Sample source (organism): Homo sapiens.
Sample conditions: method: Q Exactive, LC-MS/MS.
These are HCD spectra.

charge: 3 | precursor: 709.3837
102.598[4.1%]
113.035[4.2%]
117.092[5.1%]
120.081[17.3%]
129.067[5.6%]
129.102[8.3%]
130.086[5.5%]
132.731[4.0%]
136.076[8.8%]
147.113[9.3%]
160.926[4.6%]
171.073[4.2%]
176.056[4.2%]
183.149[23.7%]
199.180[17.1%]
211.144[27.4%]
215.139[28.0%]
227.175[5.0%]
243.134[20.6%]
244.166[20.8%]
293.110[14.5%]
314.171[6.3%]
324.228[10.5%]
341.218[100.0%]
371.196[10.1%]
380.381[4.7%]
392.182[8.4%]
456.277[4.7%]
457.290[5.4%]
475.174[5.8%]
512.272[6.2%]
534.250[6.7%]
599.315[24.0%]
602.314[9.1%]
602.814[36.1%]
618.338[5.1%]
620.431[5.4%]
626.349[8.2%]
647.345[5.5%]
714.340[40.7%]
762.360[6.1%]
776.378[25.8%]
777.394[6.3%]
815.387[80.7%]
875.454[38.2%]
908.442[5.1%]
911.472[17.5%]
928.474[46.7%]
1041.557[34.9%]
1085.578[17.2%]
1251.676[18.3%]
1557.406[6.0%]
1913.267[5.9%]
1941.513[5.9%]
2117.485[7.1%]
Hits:
#1 LEAGIYEVPIIITDSGNPPK (0.99)
Modifications: none
Chemical formula: C97H156N22O31
Calculated monoisotopic mass: 2125.1307 Da
Explained intensity: 78%
From protein: Cadherin-2 (CDH2, P19022)
Protein positions: 671-690
Neutral mass: 2125.129 Da
Order not fixed by the main ion series: L1-E2, I5-Y6, P9-I10, S15-N17
Explained peaks:
102.598[4.1%] ?
113.035[4.2%] ?
117.092[5.1%] ?
120.081[17.3%] ?
129.067[5.6%] internal AG
129.102[8.3%] y1-H2O+
130.086[5.5%] y1-NH3+
132.731[4.0%] ?
136.076[8.8%] imm. Y
147.113[9.3%] y1+
160.926[4.6%] ?
171.073[4.2%] ?
176.056[4.2%] ?
183.149[23.7%] internal PI-CO
199.180[17.1%] internal II-CO
211.144[27.4%] internal PI
215.139[28.0%] a2+
227.175[5.0%] internal II
243.134[20.6%] b2+
244.166[20.8%] y2+
293.110[14.5%] internal YE
314.171[6.3%] b3+
324.228[10.5%] internal PII
341.218[100.0%] y3+
371.196[10.1%] b4+
380.381[4.7%] ?
392.182[8.4%] internal YEV
456.277[4.7%] ?
457.290[5.4%] ?
475.174[5.8%] ?
512.272[6.2%] y10-H2O++
534.250[6.7%] ?
599.315[24.0%] y6+
602.314[9.1%] ?
602.814[36.1%] ?
618.338[5.1%] ?
620.431[5.4%] ?
626.349[8.2%] y12++
647.345[5.5%] b6+
714.340[40.7%] y7+
762.360[6.1%] ?
776.378[25.8%] b7+
777.394[6.3%] ?
815.387[80.7%] y8+
875.454[38.2%] b8+
908.442[5.1%] ?
911.472[17.5%] ?
928.474[46.7%] y9+
1041.557[34.9%] y10+
1085.578[17.2%] b10+
1251.676[18.3%] y12+
1557.406[6.0%] ?
1913.267[5.9%] ?
1941.513[5.9%] ?
2117.485[7.1%] ?